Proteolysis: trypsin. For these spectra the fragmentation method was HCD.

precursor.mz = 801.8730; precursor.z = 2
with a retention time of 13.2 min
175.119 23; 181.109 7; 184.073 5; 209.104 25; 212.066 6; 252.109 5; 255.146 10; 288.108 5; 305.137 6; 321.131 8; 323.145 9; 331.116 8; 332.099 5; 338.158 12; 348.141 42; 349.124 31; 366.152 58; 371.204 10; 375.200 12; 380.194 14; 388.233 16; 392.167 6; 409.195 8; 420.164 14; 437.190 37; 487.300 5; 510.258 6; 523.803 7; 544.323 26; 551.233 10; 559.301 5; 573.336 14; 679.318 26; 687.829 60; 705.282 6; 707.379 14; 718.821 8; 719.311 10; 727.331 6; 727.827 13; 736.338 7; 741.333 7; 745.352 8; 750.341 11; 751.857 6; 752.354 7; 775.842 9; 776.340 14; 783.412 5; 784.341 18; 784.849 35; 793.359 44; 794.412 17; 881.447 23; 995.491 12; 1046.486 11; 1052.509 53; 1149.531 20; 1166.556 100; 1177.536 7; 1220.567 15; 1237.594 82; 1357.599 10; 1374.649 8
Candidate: NNHANGNSSYGVNVR [0.99]
Precursor mass error: +1.2 ppm
Explained intensity: 73%
Backbone bonds with an ion: 12 of 14
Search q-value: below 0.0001
Observed mass: 1601.731 Da
Stretches of unproven order: N13-V14
Ion assignments:
175.119 23 (y1); 181.109 7 (int HA-CO); 184.073 5 (?); 209.104 25 (int HA); 212.066 6 (b2-NH3); 252.109 5 (int NH); 255.146 10 (?); 288.108 5 (?); 305.137 6 (?); 321.131 8 (?); 323.145 9 (int NHA); 331.116 8 (?); 332.099 5 (?); 338.158 12 (a3); 348.141 42 (b3-H2O); 349.124 31 (b3-NH3); 366.152 58 (b3); 371.204 10 (y3-NH3); 375.200 12 (?); 380.194 14 (?); 388.233 16 (y3); 392.167 6 (?); 409.195 8 (a4); 420.164 14 (b4-NH3); 437.190 37 (b4); 487.300 5 (y4); 510.258 6 (?); 523.803 7 (?); 544.323 26 (y5); 551.233 10 (b5); 559.301 5 (?); 573.336 14 (?); 679.318 26 (y13-NH3++); 687.829 60 (y13++); 705.282 6 (?); 707.379 14 (y6); 718.821 8 (?); 719.311 10 (?); 727.331 6 (?); 727.827 13 (?); 736.338 7 (y14-NH3++); 741.333 7 (?); 745.352 8 (?); 750.341 11 (?); 751.857 6 (?); 752.354 7 (?); 775.842 9 (?); 776.340 14 (?); 783.412 5 (?); 784.341 18 (?); 784.849 35 (?); 793.359 44 (precursor-NH3++); 794.412 17 (y7); 881.447 23 (y8); 995.491 12 (y9); 1046.486 11 (?); 1052.509 53 (y10); 1149.531 20 (y11-NH3); 1166.556 100 (y11); 1177.536 7 (?); 1220.567 15 (y12-NH3); 1237.594 82 (y12); 1357.599 10 (?); 1374.649 8 (y13)